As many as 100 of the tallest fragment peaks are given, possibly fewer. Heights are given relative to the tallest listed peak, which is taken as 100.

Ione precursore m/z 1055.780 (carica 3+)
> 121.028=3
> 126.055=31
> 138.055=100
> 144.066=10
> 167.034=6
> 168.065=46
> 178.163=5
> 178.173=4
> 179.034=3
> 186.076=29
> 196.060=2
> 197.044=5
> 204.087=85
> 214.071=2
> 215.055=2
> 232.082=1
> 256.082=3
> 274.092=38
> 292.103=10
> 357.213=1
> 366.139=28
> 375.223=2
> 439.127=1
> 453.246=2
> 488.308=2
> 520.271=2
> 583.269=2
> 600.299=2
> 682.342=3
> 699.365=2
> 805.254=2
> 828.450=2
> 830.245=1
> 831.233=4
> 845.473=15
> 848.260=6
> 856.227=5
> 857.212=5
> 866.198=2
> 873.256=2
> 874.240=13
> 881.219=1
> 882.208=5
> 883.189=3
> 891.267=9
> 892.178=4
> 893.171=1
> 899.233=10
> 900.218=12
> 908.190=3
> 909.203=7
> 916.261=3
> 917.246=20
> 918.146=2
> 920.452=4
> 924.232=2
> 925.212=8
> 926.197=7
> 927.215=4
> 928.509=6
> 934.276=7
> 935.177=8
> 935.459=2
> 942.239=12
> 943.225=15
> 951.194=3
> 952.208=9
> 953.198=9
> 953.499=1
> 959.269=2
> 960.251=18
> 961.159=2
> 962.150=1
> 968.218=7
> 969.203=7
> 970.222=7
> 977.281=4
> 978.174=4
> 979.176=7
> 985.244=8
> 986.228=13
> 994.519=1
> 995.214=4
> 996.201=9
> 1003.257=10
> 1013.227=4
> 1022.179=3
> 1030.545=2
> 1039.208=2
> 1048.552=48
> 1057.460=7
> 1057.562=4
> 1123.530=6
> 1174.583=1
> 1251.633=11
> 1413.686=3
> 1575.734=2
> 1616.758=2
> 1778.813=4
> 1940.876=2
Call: AN(+2319.84)ATIEVK
Match confidence: 90%
Other contenders: nothing close
Modified residues: an N-glycan of composition HexNAc6Hex5NeuAc1 on N2
Matched intensity: 51%
Cleavages seen: 4 of 7
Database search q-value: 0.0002
Order not shown by the fragments: A1-T4
Peak annotations:
ion	m/z
y3	375.223
y4	488.308
b6	600.299
b7	699.365
y3-18	357.213
b5-18	453.246
b6-17	583.269
b7-17	682.342
HexNAc fragment oxonium	138.055
HexNAc fragment oxonium	144.066
HexNAc-2H2O oxonium	168.065
HexNAc-H2O oxonium	186.076
HexNAc oxonium	204.087
NeuAc-H2O oxonium	274.092
NeuAc oxonium	292.103
HexHexNAc oxonium	366.139
Y0	845.473
Y1	1048.552
Y2	1251.633
Y3	1413.686
Y4	1575.734

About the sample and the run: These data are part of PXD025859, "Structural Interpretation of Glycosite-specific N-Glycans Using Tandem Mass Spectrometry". Proteins reduced (DTT), alkylated (iodoacetamide), trypsin digested twice, desalted on C18/HLB; intact glycopeptides enriched by Oasis MAX and/or ZIC-HILIC in different orders; some treated with exoglycosidases; LC-MS/MS on Orbitrap Fusion Lumos with stepped collision energy. The sample: organism: Mus musculus; material: brain; treatment: untreated; extract: C18 desalting, MAX then HILIC glycopeptide enrichment. Digested with trypsin. Spectra were recorded on Orbitrap Fusion Lumos using HCD fragmentation.